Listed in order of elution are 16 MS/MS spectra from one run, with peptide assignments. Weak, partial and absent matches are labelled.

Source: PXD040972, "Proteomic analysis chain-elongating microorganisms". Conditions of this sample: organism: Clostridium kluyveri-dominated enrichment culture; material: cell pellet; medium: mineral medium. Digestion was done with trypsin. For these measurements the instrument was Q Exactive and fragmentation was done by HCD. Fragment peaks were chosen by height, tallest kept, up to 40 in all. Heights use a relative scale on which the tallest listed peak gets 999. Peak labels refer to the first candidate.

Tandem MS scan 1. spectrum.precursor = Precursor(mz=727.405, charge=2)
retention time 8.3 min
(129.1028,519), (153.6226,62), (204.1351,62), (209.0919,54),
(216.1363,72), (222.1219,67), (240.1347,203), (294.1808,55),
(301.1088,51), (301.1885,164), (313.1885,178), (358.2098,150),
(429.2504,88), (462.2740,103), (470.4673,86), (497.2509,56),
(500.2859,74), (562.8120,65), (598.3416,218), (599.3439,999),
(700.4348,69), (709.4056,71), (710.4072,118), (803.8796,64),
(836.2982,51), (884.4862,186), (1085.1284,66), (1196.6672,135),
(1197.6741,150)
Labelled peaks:
- y2, 204.1351
- y3, 301.1885
- y4, 358.2098
- y5, 429.2504
- y6, 500.2859
- y10, 884.4862
- y13, 1196.6672
- y1-H2O, 129.1028
- b2-H2O, 240.1347
- SK internal, 216.1363
- KPS internal, 313.1885
- y13 M+1, 1197.6741
Proposed peptide: EKPSKGQ[Deamidated]VVAAGPGK (fairly confident)

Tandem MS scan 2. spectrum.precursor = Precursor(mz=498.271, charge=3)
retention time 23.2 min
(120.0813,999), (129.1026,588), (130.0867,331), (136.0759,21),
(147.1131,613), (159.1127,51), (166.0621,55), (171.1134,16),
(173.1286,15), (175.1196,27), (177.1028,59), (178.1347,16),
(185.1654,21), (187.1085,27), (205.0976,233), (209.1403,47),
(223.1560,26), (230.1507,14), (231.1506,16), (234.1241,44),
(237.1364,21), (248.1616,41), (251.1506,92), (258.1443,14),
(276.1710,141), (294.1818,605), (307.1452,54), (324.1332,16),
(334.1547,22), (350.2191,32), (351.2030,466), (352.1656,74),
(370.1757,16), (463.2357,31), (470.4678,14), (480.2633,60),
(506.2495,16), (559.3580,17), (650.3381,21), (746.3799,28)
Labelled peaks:
- y1, 147.1131
- y2, 248.1616
- y6, 650.3381
- b2, 251.1506
- b3, 350.2191
- y1-H2O, 129.1026
- y1-NH3, 130.0867
- y2-H2O, 230.1507
- y9-H2O²⁺, 506.2495
- a2, 223.1560
Proposed peptide: IHVLQNHSDSITK at M+1 (leaning)

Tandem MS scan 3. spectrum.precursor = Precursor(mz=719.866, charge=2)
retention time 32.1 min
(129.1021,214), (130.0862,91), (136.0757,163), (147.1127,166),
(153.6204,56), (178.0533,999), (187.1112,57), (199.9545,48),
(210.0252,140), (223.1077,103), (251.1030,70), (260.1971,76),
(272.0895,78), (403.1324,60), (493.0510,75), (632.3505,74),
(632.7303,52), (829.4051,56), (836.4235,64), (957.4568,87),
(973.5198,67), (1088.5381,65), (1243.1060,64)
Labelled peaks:
- y1, 147.1127
- y2, 260.1971
- y8, 973.5198
- b2, 251.1030
- y1-H2O, 129.1021
- y1-NH3, 130.0862
- a2, 223.1077
- imm(Y), 136.0757
Proposed peptide: YSVDNENKEVLK at M+1 (fairly confident)

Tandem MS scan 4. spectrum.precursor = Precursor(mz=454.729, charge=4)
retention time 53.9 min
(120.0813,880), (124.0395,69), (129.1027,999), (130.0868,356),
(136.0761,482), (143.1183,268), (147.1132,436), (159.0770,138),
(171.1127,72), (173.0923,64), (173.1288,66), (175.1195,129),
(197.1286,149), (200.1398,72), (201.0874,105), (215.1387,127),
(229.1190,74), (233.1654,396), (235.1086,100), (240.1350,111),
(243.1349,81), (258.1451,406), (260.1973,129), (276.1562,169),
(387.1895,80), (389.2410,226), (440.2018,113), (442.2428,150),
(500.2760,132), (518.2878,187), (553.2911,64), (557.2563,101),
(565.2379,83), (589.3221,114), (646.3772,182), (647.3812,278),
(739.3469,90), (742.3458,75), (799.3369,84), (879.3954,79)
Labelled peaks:
- y1, 147.1132
- y2, 276.1562
- y3, 389.2410
- y4, 518.2878
- y5, 589.3221
- b7, 742.3458
- b8, 879.3954
- b8²⁺, 440.2018
- b10²⁺, 557.2563
- y1-H2O, 129.1027
- y1-NH3, 130.0868
- y2-H2O, 258.1451
- y4-H2O, 500.2760
- a2, 159.0770
- PNDTH internal, 565.2379
- imm(Y), 136.0761
Proposed peptide: DAKPNDTHYALAELEK at M+1 (confident)

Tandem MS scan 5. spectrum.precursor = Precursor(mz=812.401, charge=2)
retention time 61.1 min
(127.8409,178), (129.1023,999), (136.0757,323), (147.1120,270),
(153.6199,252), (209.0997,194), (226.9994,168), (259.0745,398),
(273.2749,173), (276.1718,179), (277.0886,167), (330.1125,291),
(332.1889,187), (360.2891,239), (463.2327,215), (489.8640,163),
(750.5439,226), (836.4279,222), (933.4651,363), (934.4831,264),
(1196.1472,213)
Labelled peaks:
- y1, 147.1120
- y4, 332.1889
- y5, 463.2327
- y10, 933.4651
- b2, 277.0886
- y1-H2O, 129.1023
- b2-H2O, 259.0745
- b3-H2O, 330.1125
Proposed peptide: EM[Oxidation]AQTLAAQTVMGGAK at M+1 (fairly confident)

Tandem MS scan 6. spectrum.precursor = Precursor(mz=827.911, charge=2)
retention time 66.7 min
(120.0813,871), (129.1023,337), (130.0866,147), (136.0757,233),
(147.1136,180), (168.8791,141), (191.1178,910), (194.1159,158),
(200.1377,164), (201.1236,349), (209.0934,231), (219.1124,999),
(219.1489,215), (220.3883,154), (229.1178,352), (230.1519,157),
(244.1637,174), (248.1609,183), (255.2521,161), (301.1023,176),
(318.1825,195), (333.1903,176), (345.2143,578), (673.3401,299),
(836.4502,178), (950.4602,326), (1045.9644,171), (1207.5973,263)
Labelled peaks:
- y1, 147.1136
- y2, 248.1609
- y3, 345.2143
- y8, 950.4602
- y11, 1207.5973
- b2, 219.1124
- b3, 318.1825
- y1-H2O, 129.1023
- y1-NH3, 130.0866
- y2-H2O, 230.1519
- a2, 191.1178
- SL internal, 201.1236
- VE internal, 229.1178
- imm(F), 120.0813
- imm(Y), 136.0757
Proposed peptide: AFVEGSLYNEAQPTK at M+1 (confident)

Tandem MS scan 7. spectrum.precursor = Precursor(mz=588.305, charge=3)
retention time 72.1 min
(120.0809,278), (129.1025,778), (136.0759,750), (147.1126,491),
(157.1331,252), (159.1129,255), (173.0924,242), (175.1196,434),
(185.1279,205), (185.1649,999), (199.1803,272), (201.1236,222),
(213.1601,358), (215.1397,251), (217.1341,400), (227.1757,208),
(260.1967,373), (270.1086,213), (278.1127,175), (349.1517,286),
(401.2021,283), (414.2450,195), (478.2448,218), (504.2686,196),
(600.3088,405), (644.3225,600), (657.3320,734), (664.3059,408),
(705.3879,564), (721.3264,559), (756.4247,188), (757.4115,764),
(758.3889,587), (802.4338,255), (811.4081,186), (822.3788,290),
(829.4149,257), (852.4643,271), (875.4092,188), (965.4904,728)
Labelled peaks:
- y1, 175.1196
- y4, 478.2448
- y6, 664.3059
- y7, 721.3264
- y8, 822.3788
- b6, 644.3225
- b7, 757.4115
- y4-CH4SO, 414.2450
- y6-CH4SO, 600.3088
- y7-CH4SO, 657.3320
- y9-CH4SO, 829.4149
- y9-H2O, 875.4092
- DTAL internal, 401.2021
Proposed peptide: N[Deamidated]KDTALILATGGEGM[Oxidation]VR (fairly confident)

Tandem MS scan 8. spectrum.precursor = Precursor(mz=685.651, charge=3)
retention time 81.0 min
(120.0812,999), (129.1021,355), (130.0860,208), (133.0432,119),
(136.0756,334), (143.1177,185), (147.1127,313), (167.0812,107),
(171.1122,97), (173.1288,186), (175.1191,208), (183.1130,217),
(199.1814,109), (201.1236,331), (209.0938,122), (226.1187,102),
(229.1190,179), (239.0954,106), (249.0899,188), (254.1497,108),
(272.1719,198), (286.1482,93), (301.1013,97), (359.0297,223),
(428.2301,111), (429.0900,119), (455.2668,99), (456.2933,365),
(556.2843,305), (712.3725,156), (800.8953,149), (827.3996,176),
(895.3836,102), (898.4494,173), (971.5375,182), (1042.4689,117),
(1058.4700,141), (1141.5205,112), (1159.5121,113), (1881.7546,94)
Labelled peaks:
- y1, 147.1127
- y4, 428.2301
- y6, 556.2843
- y8, 712.3725
- y9, 827.3996
- y11, 1058.4700
- y12, 1159.5121
- b2, 249.0899
- y1-H2O, 129.1021
- y1-NH3, 130.0860
- imm(F), 120.0812
- imm(C(cam)), 133.0432
Proposed peptide: M[Oxidation]TTVEGLFTC[Carbamidomethyl]ADGVGASGHK at M+1 (fairly confident)

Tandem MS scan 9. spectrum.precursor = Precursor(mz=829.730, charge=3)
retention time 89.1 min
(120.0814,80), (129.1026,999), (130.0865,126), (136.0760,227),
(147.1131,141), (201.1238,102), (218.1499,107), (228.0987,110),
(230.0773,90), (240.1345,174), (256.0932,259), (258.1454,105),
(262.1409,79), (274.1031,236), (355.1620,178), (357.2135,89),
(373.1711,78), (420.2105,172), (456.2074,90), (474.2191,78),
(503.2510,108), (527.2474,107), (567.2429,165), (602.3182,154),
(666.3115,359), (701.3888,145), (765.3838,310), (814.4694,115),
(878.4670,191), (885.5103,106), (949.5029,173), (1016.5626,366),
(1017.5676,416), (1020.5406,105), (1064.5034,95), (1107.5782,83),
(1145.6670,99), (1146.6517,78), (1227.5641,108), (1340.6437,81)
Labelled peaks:
- y1, 147.1131
- y2, 218.1499
- b2, 258.1454
- y1-H2O, 129.1026
- y1-NH3, 130.0865
- y2-NH3, 201.1238
- b2-H2O, 240.1345
- b4-NH3, 456.2074
- imm(F), 120.0814
Proposed peptide: KETNTPM[Oxidation]NISEAGISREDFMAK at M+2 (doubtful); else KETNTPMNISEAGISREDFM[Oxidation]AK at M+2 (doubtful); else KETN[Deamidated]TPM[Oxidation]NISEAGISREDFMAK at M+1 (doubtful)

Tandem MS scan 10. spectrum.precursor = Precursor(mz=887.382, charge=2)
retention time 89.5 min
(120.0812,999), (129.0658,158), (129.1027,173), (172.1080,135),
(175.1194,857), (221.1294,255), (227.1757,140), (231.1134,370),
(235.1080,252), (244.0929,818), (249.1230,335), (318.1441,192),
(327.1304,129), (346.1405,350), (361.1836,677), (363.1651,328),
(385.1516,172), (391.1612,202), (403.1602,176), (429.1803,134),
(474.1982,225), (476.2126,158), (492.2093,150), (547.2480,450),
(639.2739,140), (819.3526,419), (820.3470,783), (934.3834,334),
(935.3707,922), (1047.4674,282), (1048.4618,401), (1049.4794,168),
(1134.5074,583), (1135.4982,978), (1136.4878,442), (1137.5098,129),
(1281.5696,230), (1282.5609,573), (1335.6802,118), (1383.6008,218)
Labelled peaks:
- y1, 175.1194
- y3, 361.1836
- y4, 476.2126
- y5, 547.2480
- y8, 820.3470
- y9, 935.3707
- y10, 1048.4618
- y11, 1135.4982
- y12, 1282.5609
- y13, 1383.6008
- b2, 129.0658
- b3, 244.0929
- b4, 391.1612
- b5, 492.2093
- b6, 639.2739
- b5-H2O, 474.1982
- a4, 363.1651
- FT-CO internal, 221.1294
- FT-H2O internal, 231.1134
- FS internal, 235.1080
- FT internal, 249.1230
- imm(F), 120.0812
Proposed peptide: AGDFTFSIDGTN[Deamidated]ADADR (confident)

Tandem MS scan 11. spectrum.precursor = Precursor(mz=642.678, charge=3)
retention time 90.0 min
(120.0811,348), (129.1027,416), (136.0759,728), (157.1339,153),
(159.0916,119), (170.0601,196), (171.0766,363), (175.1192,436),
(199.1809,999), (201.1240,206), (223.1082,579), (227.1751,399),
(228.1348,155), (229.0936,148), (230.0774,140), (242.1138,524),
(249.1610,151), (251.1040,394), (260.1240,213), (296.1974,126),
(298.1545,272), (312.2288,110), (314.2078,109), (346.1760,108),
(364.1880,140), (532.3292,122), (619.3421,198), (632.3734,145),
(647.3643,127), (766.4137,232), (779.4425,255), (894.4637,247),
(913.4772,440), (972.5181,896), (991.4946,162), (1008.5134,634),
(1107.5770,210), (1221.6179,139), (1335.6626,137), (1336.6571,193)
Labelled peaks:
- y1, 175.1192
- y5, 632.3734
- y6, 779.4425
- y7, 894.4637
- y8, 1008.5134
- y9, 1107.5770
- y10, 1221.6179
- y11, 1335.6626
- b2, 227.1751
- b3, 314.2078
- y8-NH3, 991.4946
- b3-H2O, 296.1974
- a2, 199.1809
- LS internal, 201.1240
- SY-CO internal, 223.1082
- IN internal, 228.1348
- NN internal, 229.0936
- ND internal, 230.0774
- SY internal, 251.1040
- LSY-H2O internal, 346.1760
- LSY internal, 364.1880
- imm(F), 120.0811
- imm(Y), 136.0759
- y11 M+1, 1336.6571
Proposed peptide: ILSYINNVNDFSEIKR at M+1 (confident)

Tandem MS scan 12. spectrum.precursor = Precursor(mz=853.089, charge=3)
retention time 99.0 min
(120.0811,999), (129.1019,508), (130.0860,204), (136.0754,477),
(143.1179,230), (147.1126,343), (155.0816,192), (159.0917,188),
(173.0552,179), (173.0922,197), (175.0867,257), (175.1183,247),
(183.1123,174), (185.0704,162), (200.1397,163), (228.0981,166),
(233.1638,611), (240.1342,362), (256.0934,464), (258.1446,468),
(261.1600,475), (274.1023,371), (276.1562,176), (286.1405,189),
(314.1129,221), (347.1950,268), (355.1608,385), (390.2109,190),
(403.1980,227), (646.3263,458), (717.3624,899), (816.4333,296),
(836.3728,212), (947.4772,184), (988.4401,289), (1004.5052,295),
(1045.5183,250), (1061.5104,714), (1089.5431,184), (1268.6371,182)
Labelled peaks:
- y1, 175.1183
- y4, 390.2109
- y7, 646.3263
- y8, 717.3624
- y9, 816.4333
- y10, 947.4772
- y11, 1004.5052
- y12, 1061.5104
- b2, 261.1600
- a2, 233.1638
- PG internal, 155.0816
- GD internal, 173.0552
- imm(F), 120.0811
Proposed peptide: LFFPVHPGDEGAQVGGMVAANAGGTR at M+2 (fairly confident)

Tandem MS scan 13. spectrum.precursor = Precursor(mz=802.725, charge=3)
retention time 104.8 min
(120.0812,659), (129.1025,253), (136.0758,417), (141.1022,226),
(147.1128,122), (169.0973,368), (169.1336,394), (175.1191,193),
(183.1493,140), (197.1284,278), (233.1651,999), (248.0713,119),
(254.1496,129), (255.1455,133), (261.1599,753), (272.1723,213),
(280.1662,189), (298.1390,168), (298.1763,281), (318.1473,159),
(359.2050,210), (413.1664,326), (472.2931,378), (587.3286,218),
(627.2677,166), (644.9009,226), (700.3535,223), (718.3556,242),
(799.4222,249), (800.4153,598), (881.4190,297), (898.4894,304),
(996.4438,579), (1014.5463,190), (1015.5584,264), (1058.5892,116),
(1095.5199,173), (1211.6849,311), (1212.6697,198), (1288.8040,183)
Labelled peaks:
- y1, 175.1191
- y2, 272.1723
- y3, 359.2050
- y4, 472.2931
- y6, 718.3556
- y7, 881.4190
- y8, 996.4438
- y9, 1095.5199
- b6, 700.3535
- b7, 799.4222
- b8, 898.4894
- y2-NH3, 255.1455
- LSP-H2O internal, 280.1662
- PAE internal, 298.1390
- LSP internal, 298.1763
- PAED internal, 413.1664
- PAEDVD internal, 627.2677
- imm(Y), 136.0758
Proposed peptide: DKEDVIVVPAEDVDYMDLSPR at M+1 (confident)

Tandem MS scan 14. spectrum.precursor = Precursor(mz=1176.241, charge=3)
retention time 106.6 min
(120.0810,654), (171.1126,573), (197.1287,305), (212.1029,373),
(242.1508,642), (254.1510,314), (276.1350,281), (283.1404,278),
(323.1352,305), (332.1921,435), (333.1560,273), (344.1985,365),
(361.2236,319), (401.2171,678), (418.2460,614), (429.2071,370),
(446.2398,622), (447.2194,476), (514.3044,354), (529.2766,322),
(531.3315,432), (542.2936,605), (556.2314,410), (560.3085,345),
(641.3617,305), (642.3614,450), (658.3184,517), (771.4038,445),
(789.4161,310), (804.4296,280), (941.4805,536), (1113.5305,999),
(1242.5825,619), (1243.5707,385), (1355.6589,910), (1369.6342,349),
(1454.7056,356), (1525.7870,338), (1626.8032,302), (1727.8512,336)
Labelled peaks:
- y3, 332.1921
- y4, 429.2071
- y5, 542.2936
- y6, 641.3617
- y7, 804.4296
- y8, 941.4805
- y10, 1113.5305
- y11, 1242.5825
- y12, 1355.6589
- y13, 1454.7056
- y14, 1525.7870
- y15, 1626.8032
- y16, 1727.8512
- y27²⁺, 1369.6342
- b2, 171.1126
- b3, 242.1508
- b5, 446.2398
- b8, 789.4161
- b7-H2O, 642.3614
- b8-H2O, 771.4038
- a5, 418.2460
- PN internal, 212.1029
- GAF internal, 276.1350
- PNA internal, 283.1404
- GAFG internal, 333.1560
- imm(F), 120.0810
Proposed peptide: LGAFGLTEPNAGTDAAGQQTTAVLEGDHYVLN[Ammonia-loss]GQK (leaning)

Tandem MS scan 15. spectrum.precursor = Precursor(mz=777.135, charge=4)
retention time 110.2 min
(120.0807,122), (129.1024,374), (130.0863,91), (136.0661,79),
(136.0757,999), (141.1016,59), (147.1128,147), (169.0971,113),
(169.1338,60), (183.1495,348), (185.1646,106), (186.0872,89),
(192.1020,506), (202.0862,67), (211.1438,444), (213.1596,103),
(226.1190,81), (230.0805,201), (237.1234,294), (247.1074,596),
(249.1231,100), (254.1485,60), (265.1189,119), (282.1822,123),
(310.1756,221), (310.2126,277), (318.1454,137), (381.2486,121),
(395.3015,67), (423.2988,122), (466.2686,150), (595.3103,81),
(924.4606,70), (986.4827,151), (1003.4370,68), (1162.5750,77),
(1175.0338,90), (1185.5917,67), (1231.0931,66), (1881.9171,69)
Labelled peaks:
- y1, 147.1128
- y2, 310.1756
- y4, 466.2686
- y5, 595.3103
- y8, 986.4827
- y18²⁺, 1003.4370
- y22²⁺, 1231.0931
- b2, 265.1189
- y1-H2O, 129.1024
- y1-NH3, 130.0863
- b2-H2O, 247.1074
- b3-H2O, 318.1454
- a2, 237.1234
- AP-CO internal, 141.1016
- AP internal, 169.0971
- PL-CO internal, 183.1495
- LV-CO internal, 185.1646
- PL internal, 211.1438
- LV internal, 213.1596
- APL internal, 282.1822
- PLV internal, 310.2126
- APLV internal, 381.2486
- PLVL internal, 423.2988
- imm(Y), 136.0757
Proposed peptide: YTAPLVLVDKDTSDATDN[Deamidated]AKDYIEGVYK (leaning)

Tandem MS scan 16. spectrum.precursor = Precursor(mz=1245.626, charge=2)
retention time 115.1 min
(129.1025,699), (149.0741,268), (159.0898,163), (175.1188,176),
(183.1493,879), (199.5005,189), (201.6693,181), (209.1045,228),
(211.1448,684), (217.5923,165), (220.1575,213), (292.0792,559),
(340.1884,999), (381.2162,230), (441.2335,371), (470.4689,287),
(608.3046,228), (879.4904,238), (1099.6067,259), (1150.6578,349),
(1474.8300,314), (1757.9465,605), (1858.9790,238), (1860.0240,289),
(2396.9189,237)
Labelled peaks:
- y3, 381.2162
- y11, 1150.6578
- y14, 1474.8300
- y17, 1757.9465
- y17²⁺, 879.4904
- y18, 1858.9790
- y21²⁺, 1099.6067
- b2, 292.0792
- y1-H2O, 129.1025
- PIE internal, 340.1884
- PIET internal, 441.2335
- PEGPNI internal, 608.3046
Proposed peptide: MC[Carbamidomethyl]PIETPEGPNIGLINSLATYAK at M+1 (fairly confident)